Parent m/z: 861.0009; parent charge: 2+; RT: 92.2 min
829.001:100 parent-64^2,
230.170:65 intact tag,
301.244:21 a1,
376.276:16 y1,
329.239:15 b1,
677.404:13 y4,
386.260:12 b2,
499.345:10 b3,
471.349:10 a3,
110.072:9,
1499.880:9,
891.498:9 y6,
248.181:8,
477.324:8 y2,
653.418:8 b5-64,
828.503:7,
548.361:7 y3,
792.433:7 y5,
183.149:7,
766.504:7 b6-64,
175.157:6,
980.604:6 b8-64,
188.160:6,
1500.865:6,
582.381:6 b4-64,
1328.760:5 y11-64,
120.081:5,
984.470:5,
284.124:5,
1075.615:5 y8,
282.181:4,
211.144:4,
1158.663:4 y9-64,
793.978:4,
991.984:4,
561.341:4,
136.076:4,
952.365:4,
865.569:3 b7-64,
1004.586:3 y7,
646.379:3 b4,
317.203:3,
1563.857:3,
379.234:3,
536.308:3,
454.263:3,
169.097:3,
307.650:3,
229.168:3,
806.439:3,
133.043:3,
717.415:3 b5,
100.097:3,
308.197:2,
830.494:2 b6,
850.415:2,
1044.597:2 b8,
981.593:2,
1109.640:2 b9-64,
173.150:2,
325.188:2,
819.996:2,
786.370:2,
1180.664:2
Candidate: [TMT6plex]-VGLM[Oxidation]AIVDEATK[TMT6plex]
Match probability: 0.99
Runners-up: nothing close
Protein's organism: Felis catus
Precursor neutral mass: 1719.987 Da
Order not shown by the fragments: none

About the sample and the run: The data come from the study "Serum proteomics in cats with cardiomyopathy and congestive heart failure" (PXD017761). The sample originates from Felis catus. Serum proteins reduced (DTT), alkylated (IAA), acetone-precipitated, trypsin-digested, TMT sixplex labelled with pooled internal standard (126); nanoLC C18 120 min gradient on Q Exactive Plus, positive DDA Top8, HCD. Experimental condition: material: serum. The proteins were cleaved with trypsin.